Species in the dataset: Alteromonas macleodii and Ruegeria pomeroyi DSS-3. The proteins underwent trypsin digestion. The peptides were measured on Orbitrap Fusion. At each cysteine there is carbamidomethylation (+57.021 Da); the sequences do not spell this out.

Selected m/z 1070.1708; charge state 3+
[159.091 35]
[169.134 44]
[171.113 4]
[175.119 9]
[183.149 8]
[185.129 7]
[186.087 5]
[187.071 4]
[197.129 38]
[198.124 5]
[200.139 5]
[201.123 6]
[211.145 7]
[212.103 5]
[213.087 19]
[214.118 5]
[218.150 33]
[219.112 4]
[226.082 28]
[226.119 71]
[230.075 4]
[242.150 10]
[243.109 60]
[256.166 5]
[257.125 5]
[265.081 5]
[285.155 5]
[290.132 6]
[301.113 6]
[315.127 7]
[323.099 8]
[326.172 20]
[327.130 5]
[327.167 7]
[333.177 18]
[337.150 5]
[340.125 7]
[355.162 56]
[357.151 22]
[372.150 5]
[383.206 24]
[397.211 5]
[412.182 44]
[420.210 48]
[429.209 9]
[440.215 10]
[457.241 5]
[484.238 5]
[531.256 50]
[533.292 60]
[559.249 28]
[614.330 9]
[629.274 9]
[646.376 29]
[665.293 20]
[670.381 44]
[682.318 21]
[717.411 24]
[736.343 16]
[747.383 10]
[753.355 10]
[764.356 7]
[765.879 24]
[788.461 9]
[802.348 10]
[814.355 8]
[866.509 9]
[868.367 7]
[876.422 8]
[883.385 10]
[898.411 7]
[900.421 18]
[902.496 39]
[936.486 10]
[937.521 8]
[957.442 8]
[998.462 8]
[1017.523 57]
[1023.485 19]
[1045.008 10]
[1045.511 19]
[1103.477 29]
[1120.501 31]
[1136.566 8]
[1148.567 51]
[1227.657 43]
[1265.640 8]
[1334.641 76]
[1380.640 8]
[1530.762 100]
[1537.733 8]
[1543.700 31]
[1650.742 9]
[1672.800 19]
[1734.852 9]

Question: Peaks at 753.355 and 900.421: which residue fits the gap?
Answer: Gap 147.066: phenylalanine (F), residue mass 147.068.

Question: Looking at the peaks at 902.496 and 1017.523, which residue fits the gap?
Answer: Gap 115.027: aspartate (D), residue mass 115.027.

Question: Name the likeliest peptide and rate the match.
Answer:
  NQNPDIAFGYPQEGFPVWMDNAAILSDAK (0.99)

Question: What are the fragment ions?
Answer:
imm(W)	159.09
int(PV-CO)	169.13
int(IA)	185.13
int(NA)	186.09
int(EG)	187.07
int(PV)	197.13
int(PQ-CO)	198.12
y2-H2O	200.14
y2-NH3	201.12
int(NP)	212.10
int(PD)	213.09
y2	218.15
int(AF)	219.11
b2-NH3	226.08
int(PQ)	226.12
int(DN)	230.08
b2	243.11
int(AAI)	256.17
int(NAA)	257.13
int(DNA)	301.11
int(PDI)	326.17
int(NPD)	327.13
y3	333.18
int(PQE-H2O)	337.15
b3-NH3	340.13
int(PQE)	355.16
b3	357.15
int(DNAA)	372.15
int(PVW)	383.21
int(PDIA)	397.21
int(PQEG)	412.18
y4	420.21
int(NPDI)	440.22
y5	533.29
int(PQEGF)	559.25
int(PVWMD)	629.27
y6	646.38
b6-NH3	665.29
b6	682.32
y7	717.41
b7	753.36
y14^2	765.88
y8	788.46
b8-NH3	883.39
b8	900.42
y9	902.50
b9	957.44
y10	1017.52
y19^2	1045.01
y19^2+i	1045.51
b10-NH3	1103.48
b10	1120.50
y11	1148.57
y12	1334.64
y14	1530.76
y16	1734.85